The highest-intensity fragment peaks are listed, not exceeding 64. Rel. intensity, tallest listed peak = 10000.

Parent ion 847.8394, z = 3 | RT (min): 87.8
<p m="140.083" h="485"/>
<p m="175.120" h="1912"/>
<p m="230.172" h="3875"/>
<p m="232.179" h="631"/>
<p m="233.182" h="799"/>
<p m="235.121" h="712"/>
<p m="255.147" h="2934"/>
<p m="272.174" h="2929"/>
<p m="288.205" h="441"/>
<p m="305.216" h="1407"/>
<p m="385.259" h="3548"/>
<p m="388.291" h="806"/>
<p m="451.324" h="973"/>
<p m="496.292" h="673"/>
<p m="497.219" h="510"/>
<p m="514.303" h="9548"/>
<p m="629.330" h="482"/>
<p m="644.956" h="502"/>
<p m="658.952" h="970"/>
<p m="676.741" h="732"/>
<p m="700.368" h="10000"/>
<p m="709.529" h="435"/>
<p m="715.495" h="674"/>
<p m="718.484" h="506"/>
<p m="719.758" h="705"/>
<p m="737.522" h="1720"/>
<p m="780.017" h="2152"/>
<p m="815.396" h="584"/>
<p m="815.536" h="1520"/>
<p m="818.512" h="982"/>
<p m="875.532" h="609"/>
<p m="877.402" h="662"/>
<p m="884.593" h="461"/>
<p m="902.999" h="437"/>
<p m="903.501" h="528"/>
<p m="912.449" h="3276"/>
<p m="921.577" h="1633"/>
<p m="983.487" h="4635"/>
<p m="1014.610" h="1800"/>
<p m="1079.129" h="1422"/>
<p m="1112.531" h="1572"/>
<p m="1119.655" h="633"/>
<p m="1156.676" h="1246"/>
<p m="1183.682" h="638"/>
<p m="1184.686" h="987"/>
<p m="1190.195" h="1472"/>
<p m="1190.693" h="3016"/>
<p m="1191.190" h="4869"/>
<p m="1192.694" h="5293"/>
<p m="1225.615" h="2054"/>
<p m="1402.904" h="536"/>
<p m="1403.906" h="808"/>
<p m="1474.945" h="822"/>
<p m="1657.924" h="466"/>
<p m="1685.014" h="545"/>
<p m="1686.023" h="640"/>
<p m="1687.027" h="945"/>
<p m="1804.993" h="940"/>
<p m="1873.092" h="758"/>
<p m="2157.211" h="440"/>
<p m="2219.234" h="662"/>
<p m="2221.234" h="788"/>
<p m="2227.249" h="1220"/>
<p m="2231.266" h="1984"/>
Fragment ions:
m/z 175.120: y1
m/z 272.174: y2
m/z 385.259: y3
m/z 514.303: y4
m/z 629.330: y5
m/z 700.368: y6
m/z 815.396: y7
m/z 912.449: y8
m/z 983.487: y9
m/z 1112.531: y10
m/z 1225.615: y11
m/z 1657.924: y12
m/z 1804.993: y13
m/z 902.999: y13^2
m/z 737.522: b1
m/z 884.593: b2
m/z 658.952: b3^2
m/z 715.495: b4^2
m/z 780.017: b5^2
m/z 815.536: b6^2
m/z 921.577: b8^2
m/z 1014.610: b10^2
m/z 1079.129: b11^2
m/z 255.147: y2-NH3
m/z 496.292: y4-H2O
m/z 709.529: a1
m/z 305.216: tag ion
m/z 903.501: y13^2 M+1
Putative peptide: (tmtpro)-K(tmtpro)FK(tmtpro)LEAPDADELPR
Match probability: 99%
Not ruled out: -
PTMs: a TMTpro tag on the N-terminus, a TMTpro tag on K1 and a TMTpro tag on K3
Mass error: +7.1 ppm
Matched intensity: 59%
Bonds covered: 13 of 13
Taxon: Mus musculus
Measured neutral mass: 2540.496 Da
Residues whose order the peaks leave open: none

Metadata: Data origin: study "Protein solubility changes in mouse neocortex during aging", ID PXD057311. Sample source (organism): Mus musculus. The sample: run type: fraction series; material: neocortex; fraction: basic pH fraction 20. Digest: trypsin. The peptide ions were fragmented by HCD; the mass spectrometer was Orbitrap Exploris 480.